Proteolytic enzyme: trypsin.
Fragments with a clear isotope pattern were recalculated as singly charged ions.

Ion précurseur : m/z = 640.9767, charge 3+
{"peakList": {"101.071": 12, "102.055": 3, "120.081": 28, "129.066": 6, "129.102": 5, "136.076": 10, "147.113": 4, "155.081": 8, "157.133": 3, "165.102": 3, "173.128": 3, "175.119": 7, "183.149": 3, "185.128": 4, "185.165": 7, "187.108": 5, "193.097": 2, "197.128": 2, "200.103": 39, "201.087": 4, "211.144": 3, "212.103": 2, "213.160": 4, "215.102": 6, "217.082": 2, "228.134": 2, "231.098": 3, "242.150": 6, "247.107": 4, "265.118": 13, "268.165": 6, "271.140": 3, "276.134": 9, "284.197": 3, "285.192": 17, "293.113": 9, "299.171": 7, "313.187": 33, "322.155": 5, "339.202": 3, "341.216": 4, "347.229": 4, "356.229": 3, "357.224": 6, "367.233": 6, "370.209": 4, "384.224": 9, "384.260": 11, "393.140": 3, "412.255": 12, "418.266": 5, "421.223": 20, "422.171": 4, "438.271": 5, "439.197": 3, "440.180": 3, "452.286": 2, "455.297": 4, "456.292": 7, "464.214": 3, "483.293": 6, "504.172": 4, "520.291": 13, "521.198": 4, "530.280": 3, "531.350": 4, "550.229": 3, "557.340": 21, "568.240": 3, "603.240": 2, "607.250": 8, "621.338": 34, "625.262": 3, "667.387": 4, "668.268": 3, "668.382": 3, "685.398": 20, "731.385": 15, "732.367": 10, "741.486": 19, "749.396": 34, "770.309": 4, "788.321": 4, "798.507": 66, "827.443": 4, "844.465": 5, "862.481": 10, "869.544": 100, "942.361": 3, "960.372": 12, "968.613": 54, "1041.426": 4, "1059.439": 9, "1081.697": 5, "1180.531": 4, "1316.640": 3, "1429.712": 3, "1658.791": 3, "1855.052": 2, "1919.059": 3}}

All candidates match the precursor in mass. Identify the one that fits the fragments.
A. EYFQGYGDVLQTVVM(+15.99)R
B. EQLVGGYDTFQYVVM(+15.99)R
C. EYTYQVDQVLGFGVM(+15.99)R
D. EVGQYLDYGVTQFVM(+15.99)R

The answer is EYFQGYGDVLQTVVM(+15.99)R, option A. b and y ions matched to peaks: 14 for A, 4 for B, 4 for C and 3 for D.

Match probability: 99%
Fragment matches: Q immonium 101.071, a1 102.055, F immonium 120.081, Y immonium 136.076, y1 175.119, a2 265.118, b2 293.113, y2 322.155, int. VLQ 341.216, y3-CH4SO 357.224, int. GYGD 393.140, y3 421.223, b3-H2O 422.171, int. YFQ 439.197, b3 440.180, y4-CH4SO 456.292, y4 520.291, y9-NH3++ 530.280, b4-H2O 550.229, y5-CH4SO 557.340, b4 568.240, b5-H2O 607.250, y5 621.338, b5 625.262, y6-CH4SO 685.398, y6-H2O 731.385, y6-NH3 732.367, y6 749.396, b6-H2O 770.309, b6 788.321, y7-H2O 844.465, y7 862.481, b8-H2O 942.361, b8 960.372, b9-H2O 1041.426, b9 1059.439